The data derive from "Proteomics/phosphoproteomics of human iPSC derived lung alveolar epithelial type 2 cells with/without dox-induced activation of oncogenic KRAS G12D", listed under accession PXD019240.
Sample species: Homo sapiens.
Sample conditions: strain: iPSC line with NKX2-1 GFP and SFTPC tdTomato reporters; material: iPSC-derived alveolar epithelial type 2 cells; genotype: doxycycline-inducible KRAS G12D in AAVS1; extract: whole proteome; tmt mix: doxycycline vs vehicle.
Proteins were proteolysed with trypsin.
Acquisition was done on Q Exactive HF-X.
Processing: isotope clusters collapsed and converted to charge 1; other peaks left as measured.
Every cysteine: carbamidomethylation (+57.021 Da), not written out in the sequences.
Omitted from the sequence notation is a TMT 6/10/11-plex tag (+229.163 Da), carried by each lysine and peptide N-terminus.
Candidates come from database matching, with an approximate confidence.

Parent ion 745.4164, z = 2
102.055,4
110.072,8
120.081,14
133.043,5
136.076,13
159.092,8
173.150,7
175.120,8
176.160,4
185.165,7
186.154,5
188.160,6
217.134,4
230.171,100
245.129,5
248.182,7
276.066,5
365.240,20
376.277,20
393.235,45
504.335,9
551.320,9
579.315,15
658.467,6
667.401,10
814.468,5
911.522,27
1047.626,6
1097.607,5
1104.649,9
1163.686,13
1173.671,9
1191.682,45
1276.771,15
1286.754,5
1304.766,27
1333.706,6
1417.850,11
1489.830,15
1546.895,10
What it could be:
#1 YWPFYQK - very strong, 99%
Mods: only the fixed ones | Formula: C70[13C]8H106N12[15N]2O15 | Theoretical neutral mass: 1488.8171 Da | Precursor error: +0.8 ppm | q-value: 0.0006 | Protein's organism: Homo sapiens
Fragment ions: immonium F (120.081) | immonium Y (136.076) | immonium W (159.092) | cleaved tag (230.171) | a1 (365.240) | y1 (376.277) | b1 (393.235) | y2 (504.335) | a2 (551.320) | b2 (579.315) | y3 (667.401) | y4 (814.468) | y5 (911.522) | y6 (1097.607) | prec (1489.830)